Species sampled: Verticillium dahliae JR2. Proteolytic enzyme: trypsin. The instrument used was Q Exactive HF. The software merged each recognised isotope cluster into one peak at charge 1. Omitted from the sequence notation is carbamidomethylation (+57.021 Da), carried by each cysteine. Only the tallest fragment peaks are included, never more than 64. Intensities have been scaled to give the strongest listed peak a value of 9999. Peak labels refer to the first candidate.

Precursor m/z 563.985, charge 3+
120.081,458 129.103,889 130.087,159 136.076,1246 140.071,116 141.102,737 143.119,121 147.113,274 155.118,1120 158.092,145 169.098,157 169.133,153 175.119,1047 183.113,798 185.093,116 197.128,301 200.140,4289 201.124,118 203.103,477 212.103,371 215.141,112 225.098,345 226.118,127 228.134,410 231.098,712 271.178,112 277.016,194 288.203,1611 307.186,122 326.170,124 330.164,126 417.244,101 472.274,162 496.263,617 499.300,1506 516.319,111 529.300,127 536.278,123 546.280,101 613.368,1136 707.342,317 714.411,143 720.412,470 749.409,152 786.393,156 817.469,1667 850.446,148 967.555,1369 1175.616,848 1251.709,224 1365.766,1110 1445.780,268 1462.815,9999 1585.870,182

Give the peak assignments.
158.092	y(1)-NH3
169.133	internal PV-CO
175.119	y(1)
183.113	internal VT-H2O
197.128	internal PV
200.140	a(2)
201.124	internal VT
212.103	internal PN
228.134	b(2)
271.178	y(2)-NH3
288.203	y(2)
307.186	y(5)++
326.170	internal PVE
417.244	y(3)
496.263	internal PNQR
516.319	y(4)
613.368	y(5)
714.411	y(6)
749.409	b(14)-H2O++
967.555	y(9)
1251.709	y(11)
1365.766	y(12)
1445.780	y(13)-NH3
1462.815	y(13)

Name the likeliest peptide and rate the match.
1) NIPNQRPGVTPVELR (99%)